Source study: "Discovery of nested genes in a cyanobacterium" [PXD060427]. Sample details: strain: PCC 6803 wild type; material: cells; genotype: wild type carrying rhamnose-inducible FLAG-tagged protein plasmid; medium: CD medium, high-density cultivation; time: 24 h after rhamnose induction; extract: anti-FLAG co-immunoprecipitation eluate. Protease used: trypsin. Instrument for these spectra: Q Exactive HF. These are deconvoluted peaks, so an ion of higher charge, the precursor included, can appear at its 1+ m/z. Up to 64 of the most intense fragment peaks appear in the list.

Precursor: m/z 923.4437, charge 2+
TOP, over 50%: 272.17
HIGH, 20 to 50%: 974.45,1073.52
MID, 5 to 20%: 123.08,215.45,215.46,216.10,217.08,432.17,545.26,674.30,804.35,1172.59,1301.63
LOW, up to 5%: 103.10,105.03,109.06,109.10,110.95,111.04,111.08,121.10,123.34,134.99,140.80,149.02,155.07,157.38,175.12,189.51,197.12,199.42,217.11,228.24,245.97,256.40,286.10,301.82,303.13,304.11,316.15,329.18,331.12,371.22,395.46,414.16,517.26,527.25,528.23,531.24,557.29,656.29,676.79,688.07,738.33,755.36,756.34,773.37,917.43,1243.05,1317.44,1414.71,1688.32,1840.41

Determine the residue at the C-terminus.
Arginine (R).

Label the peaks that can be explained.
175.12 -> y(1), 272.17 -> y(2), 804.35 -> y(7), 917.43 -> y(8), 974.45 -> y(9), 1073.52 -> y(10), 1172.59 -> y(11), 1301.63 -> y(12), 1414.71 -> y(13), 217.08 -> b(2), 304.11 -> b(3), 432.17 -> b(4), 545.26 -> b(5), 674.30 -> b(6), 773.37 -> b(7), 286.10 -> b(3)-H2O, 414.16 -> b(4)-H2O, 527.25 -> b(5)-H2O, 528.23 -> b(5)-NH3, 656.29 -> b(6)-H2O, 755.36 -> b(7)-H2O, 756.34 -> b(7)-NH3, 517.26 -> a(5), 216.10 -> int SQ, 329.18 -> int SQL, 331.12 -> int DSQ

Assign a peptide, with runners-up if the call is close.
TDSQLEVVGINDTSDPR (0.99)

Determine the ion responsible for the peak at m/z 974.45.
That peak, m/z 974.45, is y(9): the last 9 residues (GINDTSDPR), charge 1+.

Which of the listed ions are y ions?
y1, y2, y7, y8, y9, y10, y11, y12 and y13.

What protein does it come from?
Glyceraldehyde-3-phosphate dehydrogenase 2 (gap2, P80505), residues 24 to 40.

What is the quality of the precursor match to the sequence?
-1.3 ppm, based on a calculated m/z of 923.4449.